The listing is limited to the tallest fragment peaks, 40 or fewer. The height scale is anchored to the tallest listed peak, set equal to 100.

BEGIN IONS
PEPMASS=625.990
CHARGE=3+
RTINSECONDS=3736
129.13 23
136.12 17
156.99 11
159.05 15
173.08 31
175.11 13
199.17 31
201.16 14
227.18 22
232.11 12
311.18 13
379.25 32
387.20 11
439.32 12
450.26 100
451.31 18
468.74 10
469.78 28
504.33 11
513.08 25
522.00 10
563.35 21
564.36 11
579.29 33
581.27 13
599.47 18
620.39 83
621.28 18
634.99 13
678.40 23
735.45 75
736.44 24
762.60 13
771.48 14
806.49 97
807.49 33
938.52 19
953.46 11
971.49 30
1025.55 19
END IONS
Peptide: EKAQAAIDSGVADGIAFGR
Estimated confidence: low, 50%
Also possible: EKAQAALDSGVADGIAFGR (low, 50%)
Measured neutral mass: 1874.948 Da
What each peak is for the leading candidate:
450.26	y4
806.49	y8
620.39	y6
735.45	y7
807.49	y8 iso1
379.25	y3
971.49	b10
736.44	y7 iso1
563.35	y5
451.31	y4 iso1
599.47	b6
621.28	y6 iso1
311.18	b3-H2O
175.11	y1
581.27	b6-H2O
232.11	y2
439.32	b4-H2O
953.46	b10-H2O

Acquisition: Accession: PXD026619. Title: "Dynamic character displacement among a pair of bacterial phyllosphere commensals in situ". Organisms in this study: Rhizobium sp. Leaf68 and Sphingomonas sp. Leaf257. The sample was digested using trypsin. Recorded with HCD fragmentation (instrument: Orbitrap Fusion). The fragment scans are low resolution (about ±0.5 m/z).